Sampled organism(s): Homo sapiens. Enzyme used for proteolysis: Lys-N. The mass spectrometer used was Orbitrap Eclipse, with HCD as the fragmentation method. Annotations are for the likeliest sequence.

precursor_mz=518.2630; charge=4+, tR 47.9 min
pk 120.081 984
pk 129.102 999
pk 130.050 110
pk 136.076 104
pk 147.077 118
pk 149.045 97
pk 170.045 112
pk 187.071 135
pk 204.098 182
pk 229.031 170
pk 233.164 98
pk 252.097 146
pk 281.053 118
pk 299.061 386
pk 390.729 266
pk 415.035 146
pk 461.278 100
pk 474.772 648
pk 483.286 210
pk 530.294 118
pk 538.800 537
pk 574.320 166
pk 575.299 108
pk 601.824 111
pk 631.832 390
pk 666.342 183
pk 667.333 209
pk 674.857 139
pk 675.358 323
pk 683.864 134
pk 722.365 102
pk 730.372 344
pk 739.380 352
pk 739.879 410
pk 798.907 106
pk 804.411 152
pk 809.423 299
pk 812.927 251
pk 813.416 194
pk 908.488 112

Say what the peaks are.
mz,ion
120.081,immonium F
187.071,y2-NH3
204.098,y2
390.729,b7++
474.772,b9++
530.294,b10-NH3++
538.800,b10++
574.320,b11++
631.832,b12++
666.342,b13-H2O++
675.358,b13++
730.372,b14-H2O++
739.380,b14++
739.879,b14++ isotope

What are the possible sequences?
KTHRGLSPAQADSQFLENA (99%)

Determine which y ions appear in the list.
y2.